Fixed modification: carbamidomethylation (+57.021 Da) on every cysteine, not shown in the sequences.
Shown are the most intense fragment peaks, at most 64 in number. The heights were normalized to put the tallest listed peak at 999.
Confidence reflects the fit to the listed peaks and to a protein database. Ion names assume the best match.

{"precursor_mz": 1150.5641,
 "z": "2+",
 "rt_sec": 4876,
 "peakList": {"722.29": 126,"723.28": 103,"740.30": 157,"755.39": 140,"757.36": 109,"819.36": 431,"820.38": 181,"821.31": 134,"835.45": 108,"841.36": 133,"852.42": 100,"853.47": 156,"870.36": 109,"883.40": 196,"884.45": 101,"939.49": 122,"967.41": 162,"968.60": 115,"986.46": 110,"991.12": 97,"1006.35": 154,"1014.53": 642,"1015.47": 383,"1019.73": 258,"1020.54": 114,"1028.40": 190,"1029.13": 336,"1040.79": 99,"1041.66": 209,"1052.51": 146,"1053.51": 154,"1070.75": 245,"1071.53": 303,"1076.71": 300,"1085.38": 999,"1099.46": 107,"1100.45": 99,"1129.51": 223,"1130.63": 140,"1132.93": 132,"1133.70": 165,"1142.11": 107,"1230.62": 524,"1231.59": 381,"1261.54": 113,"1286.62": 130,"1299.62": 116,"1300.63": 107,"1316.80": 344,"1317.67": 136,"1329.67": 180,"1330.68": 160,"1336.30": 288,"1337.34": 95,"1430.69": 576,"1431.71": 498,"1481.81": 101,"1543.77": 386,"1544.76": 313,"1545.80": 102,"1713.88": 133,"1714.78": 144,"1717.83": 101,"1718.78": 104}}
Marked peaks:
740.30 → b7-NH3
755.39 → y7
757.36 → b7
852.42 → b8-H2O
853.47 → b8-NH3
870.36 → b8
883.40 → y8
884.45 → y8 isotope
1014.53 → y9
1015.47 → y9 isotope
1052.51 → b10-H2O
1053.51 → b10-NH3
1129.51 → y10
1130.63 → y10 isotope
1230.62 → y11
1231.59 → y11 isotope
1286.62 → b12
1329.67 → y12
1330.68 → y12 isotope
1430.69 → y13
1431.71 → y13 isotope
1543.77 → y14
1544.76 → y14 isotope
1713.88 → y16
1714.78 → y16 isotope
1717.83 → b16
1718.78 → b16 isotope
Likeliest peptide: SNQQEGIITVTDMKGN[Deamidated]NSHIL (likely); SNQQEGIITVTDMKGNN[Deamidated]SHIL (long shot)
These differ only in where the modification sits.
Protein match: Pro-epidermal growth factor (EGF, P01133)
Measured neutral mass: 2299.114 Da

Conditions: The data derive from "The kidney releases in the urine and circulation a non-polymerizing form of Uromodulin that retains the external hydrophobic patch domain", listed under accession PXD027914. Sample from Homo sapiens. The protease used was chymotrypsin. Spectra were acquired by CID fragmentation. Low-resolution MS/MS; allow 0.5 m/z on fragment masses.